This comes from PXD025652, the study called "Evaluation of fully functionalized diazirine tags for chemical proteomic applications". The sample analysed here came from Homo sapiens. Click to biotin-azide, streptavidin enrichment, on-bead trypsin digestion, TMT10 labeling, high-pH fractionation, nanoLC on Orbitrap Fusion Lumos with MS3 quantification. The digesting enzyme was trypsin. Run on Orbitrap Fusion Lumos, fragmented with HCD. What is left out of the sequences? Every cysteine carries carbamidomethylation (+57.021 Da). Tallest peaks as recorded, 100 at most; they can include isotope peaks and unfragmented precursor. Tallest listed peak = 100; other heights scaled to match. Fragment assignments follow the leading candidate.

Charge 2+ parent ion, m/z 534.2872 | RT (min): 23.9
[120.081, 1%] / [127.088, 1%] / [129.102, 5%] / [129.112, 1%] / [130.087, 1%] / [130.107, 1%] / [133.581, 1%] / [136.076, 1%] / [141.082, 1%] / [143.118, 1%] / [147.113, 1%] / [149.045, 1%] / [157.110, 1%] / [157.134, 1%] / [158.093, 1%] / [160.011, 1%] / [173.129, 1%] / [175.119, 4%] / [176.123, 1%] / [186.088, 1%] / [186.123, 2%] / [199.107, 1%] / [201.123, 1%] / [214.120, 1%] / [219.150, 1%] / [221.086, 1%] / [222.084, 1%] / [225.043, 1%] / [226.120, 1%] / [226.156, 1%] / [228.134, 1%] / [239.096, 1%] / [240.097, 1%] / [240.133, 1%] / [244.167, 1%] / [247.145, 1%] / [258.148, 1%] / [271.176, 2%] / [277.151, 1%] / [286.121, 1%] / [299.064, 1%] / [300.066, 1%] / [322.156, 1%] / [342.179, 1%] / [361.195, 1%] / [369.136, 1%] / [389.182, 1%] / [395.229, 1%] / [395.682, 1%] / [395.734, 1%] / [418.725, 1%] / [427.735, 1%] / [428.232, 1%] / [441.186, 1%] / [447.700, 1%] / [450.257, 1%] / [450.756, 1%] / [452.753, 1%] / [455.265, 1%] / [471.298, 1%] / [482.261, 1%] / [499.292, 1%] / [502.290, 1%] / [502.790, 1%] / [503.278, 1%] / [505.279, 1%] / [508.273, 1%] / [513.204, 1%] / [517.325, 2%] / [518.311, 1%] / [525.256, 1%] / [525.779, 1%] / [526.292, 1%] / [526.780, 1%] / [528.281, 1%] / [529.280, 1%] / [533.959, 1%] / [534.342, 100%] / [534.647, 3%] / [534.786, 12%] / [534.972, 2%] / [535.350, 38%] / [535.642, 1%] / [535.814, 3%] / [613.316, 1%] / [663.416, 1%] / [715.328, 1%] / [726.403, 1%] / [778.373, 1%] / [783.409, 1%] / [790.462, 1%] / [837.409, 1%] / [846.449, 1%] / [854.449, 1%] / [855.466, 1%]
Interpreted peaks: y1 +R (175.119), y2 +M(+15.99) (322.156), y3 +K (450.257), y4 +Y (613.316), y5 +L (726.403), y6 +Q (854.449), y6²⁺ (427.735), b2 +NV (214.120), b3 +Q (342.179), b4 +L (455.265), y1-H2O (157.110), y1-NH3 (158.093), y6-CH4SO (790.462), y6-CH4SO²⁺ (395.734), a2 (186.123), p-CH4SO²⁺ (502.290), p-NH3²⁺ (525.779), Y immonium (136.076), y1+i (176.123), p-CH4SO²⁺+i (502.790)
Top candidate: NVQLYKM(+15.99)R
Certainty: 99%
Modified residues: oxidation on M7; Molecular formula: C46H78N14O13S; Backbone bonds with an ion: 6 of 7; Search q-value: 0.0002; Protein: Proteasome subunit beta type-2 (PSMB2, P49721); Residues: 63-70; Measured neutral mass: 1066.560 Da